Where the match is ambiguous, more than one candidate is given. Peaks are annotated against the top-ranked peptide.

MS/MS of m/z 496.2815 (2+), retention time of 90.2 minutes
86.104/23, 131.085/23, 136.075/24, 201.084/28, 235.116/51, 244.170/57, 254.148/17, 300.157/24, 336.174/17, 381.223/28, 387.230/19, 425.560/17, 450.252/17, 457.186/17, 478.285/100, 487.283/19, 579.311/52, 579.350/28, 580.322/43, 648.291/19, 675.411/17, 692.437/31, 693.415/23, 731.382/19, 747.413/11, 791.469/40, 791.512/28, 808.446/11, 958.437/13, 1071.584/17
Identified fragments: {"y2 +PK": 244.17, "y3 +H": 381.22, "y4 +P": 478.29, "y7 +VLT": 791.47, "b2 +EA": 201.08, "b3 +V": 300.16, "y7-H2O 2+": 387.23, "parent-H2O 2+": 487.28}
Proposed sequence: EAVLTPHPK
Reliability: 95%
Formula: C45H74N12O13; Precursor mass error: -1.4 ppm; Bonds covered: 5 of 8; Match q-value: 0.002; Order not shown by the fragments: E1-A2, L4-T5, P8-K9

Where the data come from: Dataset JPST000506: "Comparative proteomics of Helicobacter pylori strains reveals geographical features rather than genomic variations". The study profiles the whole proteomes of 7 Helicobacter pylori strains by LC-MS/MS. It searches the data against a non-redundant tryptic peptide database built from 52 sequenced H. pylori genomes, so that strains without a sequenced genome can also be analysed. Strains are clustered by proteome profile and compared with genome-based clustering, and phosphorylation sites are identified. Conditions of this sample: organism: Helicobacter pylori. Digestion protease: trypsin.